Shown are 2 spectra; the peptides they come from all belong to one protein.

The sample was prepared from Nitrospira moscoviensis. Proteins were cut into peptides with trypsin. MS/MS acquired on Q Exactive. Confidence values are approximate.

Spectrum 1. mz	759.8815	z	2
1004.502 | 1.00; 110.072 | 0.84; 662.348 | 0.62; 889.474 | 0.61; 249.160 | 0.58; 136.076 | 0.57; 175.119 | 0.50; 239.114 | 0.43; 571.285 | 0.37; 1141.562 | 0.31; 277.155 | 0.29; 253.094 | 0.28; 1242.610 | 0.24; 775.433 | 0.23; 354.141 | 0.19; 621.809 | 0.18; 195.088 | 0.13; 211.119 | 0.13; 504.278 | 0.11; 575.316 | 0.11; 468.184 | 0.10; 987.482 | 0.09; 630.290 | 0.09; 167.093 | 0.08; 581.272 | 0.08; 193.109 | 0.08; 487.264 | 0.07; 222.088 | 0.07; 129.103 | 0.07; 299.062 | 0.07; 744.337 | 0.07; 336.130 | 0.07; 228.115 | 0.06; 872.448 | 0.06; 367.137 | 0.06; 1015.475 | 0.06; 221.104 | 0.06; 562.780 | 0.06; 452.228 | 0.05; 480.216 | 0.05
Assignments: imm(H) 110.072, imm(Y) 136.076, y1 175.119, internal TH-28 211.119, internal TH-18 221.104, internal TH 239.114, a2 249.160, internal HD 253.094, b2 277.155, internal THD-18 336.130, internal THD 354.141, internal HDN 367.137, internal THDN 468.184, y4 504.278, y10(2+) 571.285, y5 575.316, y11(2+) 621.809, b5 630.290, y6 662.348, b6 744.337, y7 775.433, y8-17 872.448, y8 889.474, y9-17 987.482, y9 1004.502, y10 1141.562, y11 1242.610
Candidate sequences:
#1 YLTHDNISASLER, near certain, 99%

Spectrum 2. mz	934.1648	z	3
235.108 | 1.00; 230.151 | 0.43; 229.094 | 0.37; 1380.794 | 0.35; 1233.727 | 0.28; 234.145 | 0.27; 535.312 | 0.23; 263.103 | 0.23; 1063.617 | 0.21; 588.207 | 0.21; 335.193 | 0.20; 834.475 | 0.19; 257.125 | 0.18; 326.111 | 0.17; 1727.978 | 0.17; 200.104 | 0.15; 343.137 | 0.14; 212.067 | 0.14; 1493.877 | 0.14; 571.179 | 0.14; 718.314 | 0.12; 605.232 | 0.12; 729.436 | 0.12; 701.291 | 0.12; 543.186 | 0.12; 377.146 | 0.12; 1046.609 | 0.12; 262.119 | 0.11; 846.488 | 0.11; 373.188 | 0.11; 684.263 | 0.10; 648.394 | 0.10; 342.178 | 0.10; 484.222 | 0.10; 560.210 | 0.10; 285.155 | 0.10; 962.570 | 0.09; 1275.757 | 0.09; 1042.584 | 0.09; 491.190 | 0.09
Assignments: internal AQ 200.104, internal NN 229.094, internal TK 230.151, y2 234.145, a2 235.108, internal AQG 257.125, internal FN 262.119, b2 263.103, internal QGV 285.155, y3 335.193, internal NNL 342.178, internal NNN 343.137, b3 377.146, b4 491.190, y5 535.312, b5-17 588.207, b5 605.232, y6 648.394, b6-17 701.291, b6 718.314, y7 834.475, y8 962.570, y9 1063.617, y11 1233.727, y12 1380.794, y13 1493.877, y15 1727.978
Candidate sequences:
#1 DFNNNLAQGVSFIFGITKWLSLTKS, near certain, 99%

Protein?
Transporter (NITMOv2_1616, A0A0K2GAS0).

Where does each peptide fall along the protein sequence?
YLTHDNISASLER (264-276), DFNNNLAQGVSFIFGITKWLSLTKS (337-361).

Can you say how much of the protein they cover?
38 of 361 residues, which is 11%.